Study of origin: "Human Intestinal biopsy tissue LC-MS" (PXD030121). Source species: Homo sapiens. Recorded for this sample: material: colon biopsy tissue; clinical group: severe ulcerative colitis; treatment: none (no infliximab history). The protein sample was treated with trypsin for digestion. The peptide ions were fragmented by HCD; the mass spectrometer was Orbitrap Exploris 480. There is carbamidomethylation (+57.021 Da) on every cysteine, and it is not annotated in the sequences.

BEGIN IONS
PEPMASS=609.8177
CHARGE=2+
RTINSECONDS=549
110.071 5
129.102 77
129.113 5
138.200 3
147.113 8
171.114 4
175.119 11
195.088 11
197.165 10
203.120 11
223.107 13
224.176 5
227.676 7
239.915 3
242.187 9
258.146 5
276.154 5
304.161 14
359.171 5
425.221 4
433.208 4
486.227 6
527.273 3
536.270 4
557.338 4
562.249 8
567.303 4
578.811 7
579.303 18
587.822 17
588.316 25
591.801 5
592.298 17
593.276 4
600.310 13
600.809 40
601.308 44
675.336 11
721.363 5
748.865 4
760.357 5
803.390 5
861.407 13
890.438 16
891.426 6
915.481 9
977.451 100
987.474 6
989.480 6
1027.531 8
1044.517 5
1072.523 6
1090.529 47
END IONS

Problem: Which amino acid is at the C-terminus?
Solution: R, arginine.

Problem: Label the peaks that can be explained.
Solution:
977.451: y8
1090.529: y9
601.308: p-NH3^2
600.809: p-H2O^2
890.438: y7
304.161: y2
175.119: y1
675.336: y5
242.187: b2
915.481: b8
562.249: y4
1072.523: y9-H2O
224.176: b2-H2O
129.113: immonium R
803.390: y6
1044.517: b9
433.208: y3
527.273: b5-NH3

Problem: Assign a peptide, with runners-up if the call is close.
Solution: KLSSQLEEER, 0.99

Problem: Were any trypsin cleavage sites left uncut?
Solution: The chain stayed uncut after K1, which makes 1.

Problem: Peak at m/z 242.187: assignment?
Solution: m/z 242.187 = b2; the first 2 residues (KL), charge 1+.

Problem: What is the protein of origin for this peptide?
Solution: CTTNBP2 N-terminal-like protein (CTTNBP2NL, Q9P2B4), residues 163 to 172.

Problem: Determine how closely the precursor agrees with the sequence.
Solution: The theoretical m/z is 609.8199, which gives an error of -3.6 ppm.